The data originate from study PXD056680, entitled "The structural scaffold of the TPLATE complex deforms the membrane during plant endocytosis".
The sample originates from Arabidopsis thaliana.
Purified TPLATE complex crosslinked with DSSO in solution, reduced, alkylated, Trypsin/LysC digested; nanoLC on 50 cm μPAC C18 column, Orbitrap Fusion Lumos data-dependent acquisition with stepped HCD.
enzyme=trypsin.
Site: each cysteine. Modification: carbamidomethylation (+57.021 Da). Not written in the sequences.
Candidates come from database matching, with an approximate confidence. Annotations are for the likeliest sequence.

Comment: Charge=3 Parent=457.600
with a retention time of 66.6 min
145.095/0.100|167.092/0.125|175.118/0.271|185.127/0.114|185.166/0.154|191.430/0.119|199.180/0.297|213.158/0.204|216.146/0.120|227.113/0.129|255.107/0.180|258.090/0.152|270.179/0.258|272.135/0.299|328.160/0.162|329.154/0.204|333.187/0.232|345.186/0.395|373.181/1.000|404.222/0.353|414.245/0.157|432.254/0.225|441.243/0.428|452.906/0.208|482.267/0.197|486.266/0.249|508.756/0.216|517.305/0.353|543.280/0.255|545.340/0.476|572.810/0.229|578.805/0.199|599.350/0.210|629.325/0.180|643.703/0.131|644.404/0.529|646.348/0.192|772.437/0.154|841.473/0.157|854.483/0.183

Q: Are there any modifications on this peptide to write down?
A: No, there is none to report.

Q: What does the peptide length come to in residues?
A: 12 residues.

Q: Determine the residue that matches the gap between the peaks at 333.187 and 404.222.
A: The gap is 71.035, which matches alanine (A), residue mass 71.037.

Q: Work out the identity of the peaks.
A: 175.118 y1; 333.187 y3; 404.222 y4; 517.305 y5; 646.348 y6; 508.756 y9++; 572.810 y10++; 854.483 b7; 629.325 y6-NH3; 199.180 a2

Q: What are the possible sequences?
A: LIKPCLELAASR
Reliability: very strong, 99%